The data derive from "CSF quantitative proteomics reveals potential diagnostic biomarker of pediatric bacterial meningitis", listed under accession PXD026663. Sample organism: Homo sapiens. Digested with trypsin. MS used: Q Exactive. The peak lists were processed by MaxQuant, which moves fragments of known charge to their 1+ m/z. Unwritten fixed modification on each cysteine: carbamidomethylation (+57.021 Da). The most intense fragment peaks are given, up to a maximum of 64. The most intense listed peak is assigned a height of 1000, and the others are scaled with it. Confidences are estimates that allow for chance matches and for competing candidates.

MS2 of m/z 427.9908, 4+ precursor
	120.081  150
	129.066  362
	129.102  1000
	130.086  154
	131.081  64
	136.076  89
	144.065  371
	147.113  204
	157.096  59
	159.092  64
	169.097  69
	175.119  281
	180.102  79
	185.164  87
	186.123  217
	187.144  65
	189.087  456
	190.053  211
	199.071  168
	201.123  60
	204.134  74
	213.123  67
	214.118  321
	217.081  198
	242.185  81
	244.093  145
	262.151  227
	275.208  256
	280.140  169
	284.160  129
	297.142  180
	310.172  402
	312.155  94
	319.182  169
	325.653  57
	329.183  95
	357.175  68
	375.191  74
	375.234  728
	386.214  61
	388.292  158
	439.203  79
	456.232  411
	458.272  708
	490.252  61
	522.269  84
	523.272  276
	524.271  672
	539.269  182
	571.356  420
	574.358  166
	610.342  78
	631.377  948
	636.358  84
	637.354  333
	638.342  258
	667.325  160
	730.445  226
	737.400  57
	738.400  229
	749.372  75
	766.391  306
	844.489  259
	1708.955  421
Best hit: GAGRNPGGVVNVGADIKK (prob. 99%)
Chemical formula: C72H125N25O23; Calculated monoisotopic mass: 1707.9380 Da; Error: -2.3 ppm; Backbone bonds with an ion: 11 of 17; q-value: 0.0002; Taxon: Homo sapiens; Measured neutral mass: 1707.934 Da
Labelled peaks: 129.102 y1-18; 631.377 y6; 1708.955 prec; 456.232 b5; 129.066 b2; 214.118 internal GGV; 766.391 b9; 844.489 y8; 275.208 y2; 738.400 a9; 730.445 y7; 147.113 y1; 297.142 b7-17^2; 574.358 y5; 667.325 b8; 388.292 y3; 130.086 y1-17; 244.093 internal GAD; 439.203 b5-17; 749.372 b9-17; 375.191 b9-17^2; 357.175 internal GADI; 490.252 b11^2; 325.653 b8-17^2